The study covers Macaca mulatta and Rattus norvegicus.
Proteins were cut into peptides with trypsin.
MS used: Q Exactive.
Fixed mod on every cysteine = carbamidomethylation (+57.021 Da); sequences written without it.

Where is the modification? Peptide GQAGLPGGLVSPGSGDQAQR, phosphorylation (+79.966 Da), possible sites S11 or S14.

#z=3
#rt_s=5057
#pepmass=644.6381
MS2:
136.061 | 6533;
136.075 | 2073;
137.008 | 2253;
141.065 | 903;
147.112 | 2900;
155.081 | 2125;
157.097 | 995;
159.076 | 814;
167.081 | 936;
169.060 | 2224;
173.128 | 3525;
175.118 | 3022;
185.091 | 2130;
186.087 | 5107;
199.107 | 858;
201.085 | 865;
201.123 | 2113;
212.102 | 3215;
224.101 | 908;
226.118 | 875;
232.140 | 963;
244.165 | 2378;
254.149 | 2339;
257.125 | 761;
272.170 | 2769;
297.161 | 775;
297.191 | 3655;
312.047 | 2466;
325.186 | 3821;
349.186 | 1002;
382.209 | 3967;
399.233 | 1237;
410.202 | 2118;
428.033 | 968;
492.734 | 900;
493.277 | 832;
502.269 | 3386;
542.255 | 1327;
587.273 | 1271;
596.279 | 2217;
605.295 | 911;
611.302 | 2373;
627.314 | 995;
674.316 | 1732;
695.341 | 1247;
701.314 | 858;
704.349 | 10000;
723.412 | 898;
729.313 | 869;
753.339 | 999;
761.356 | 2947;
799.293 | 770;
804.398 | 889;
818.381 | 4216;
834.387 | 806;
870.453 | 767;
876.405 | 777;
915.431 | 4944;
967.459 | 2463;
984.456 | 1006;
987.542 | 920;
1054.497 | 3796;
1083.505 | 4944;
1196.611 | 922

Agreement with y7 at 761.356, y8 at 818.381 and y9 at 915.431 is found for S11 but not for S14. S11 bears the modification, and the peptide is GQAGLPGGLVS(+79.97)PGSGDQAQR.

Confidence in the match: 99%
Marked peaks: y1 at 175.12, y4 at 502.27, y6 at 674.32, y7 at 761.36, y8 at 818.38, y9 at 915.43, y15++ at 753.34, b2 at 186.09, b3 at 257.13, y10-H3PO4 at 984.46, y10-H3PO4++ at 492.73, y11-H3PO4 at 1083.51, y11-H3PO4++ at 542.26, y12-H3PO4 at 1196.61, y13-H3PO4++ at 627.31, y15-H3PO4++ at 704.35, b2-NH3 at 169.06, b5-NH3 at 410.20, int PGG at 212.10, int GLPG at 325.19